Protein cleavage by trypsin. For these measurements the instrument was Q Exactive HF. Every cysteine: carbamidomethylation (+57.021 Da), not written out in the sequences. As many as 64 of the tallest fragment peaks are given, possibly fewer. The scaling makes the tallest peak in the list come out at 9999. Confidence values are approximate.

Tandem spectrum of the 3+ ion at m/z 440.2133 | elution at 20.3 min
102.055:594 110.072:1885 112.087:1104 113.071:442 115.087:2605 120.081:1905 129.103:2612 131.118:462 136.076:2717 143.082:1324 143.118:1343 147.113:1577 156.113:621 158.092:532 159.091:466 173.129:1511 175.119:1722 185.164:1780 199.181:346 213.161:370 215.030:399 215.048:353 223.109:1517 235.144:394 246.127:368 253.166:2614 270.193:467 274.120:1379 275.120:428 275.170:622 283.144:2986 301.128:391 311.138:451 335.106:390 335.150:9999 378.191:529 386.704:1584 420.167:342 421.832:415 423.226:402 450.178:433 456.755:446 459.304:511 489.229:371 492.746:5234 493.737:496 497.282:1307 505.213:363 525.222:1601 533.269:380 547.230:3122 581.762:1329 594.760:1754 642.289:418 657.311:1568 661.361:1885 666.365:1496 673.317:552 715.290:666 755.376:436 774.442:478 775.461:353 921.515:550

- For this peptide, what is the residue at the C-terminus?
  R (arginine).

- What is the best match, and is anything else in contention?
  IRWCRPDCR
Confidence in the match: 99%

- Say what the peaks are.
    112.087 imm R-NH3
  158.092 y1-NH3
  159.091 imm W
  175.119 y1
  253.166 b2-NH3
  270.193 b2
  274.120 y4(2+)
  335.150 y2
  378.191 b5-NH3(2+)
  386.704 b5(2+)
  450.178 y3
  492.746 b7(2+)
  525.222 y7(2+)
  547.230 y4
  594.760 y8-NH3(2+)
  755.376 b5-NH3

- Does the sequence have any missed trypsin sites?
  After R2; 1 in total.

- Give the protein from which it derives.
  Keratin-associated protein 1-1 (KRTAP1-1, Q07627), residues 116 to 124; the same sequence is also encoded elsewhere (other genes: 1).